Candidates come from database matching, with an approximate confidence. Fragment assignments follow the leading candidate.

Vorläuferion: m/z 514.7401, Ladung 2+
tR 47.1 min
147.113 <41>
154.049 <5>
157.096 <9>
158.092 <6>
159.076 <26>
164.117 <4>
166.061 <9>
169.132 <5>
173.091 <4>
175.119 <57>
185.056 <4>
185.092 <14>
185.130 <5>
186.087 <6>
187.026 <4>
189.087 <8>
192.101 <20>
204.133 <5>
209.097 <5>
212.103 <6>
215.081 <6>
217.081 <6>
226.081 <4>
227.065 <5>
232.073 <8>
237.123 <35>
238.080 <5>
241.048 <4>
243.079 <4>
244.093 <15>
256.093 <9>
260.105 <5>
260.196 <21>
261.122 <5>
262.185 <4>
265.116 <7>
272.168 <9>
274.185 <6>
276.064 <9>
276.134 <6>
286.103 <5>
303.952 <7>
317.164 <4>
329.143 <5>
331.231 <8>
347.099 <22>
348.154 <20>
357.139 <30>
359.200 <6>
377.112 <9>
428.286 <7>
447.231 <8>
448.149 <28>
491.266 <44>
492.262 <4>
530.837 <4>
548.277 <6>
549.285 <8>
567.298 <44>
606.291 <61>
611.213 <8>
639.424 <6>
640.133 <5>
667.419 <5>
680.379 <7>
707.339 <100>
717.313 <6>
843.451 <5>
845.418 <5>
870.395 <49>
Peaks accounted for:
- 147.113: y1
- 260.196: y2
- 331.231: y3
- 491.266: y4
- 606.291: y5
- 707.339: y6
- 870.395: y7
- 159.076: b2
- 347.099: DC(+57.02)A internal
- 377.112: TDC(+57.02) internal
- 448.149: TDC(+57.02)A internal
Matches: {"GTYTDC(+57.02)AIK": 0.99}
PTMs: carbamidomethylation on C6 | Elemental formula: C43H69N11O16S | Calculated mass: 1027.4644 Da | Error: +1.2 ppm | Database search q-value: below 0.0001 | Residues the ladder does not order: G1-T2

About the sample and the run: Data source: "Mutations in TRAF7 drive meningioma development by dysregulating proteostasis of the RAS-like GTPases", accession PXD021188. The sample was obtained from Homo sapiens. Conditions of this sample: material: primary meningeal cells; extract: tryptic digest, total proteome. The digestion used trypsin. For these measurements the instrument was Q Exactive HF.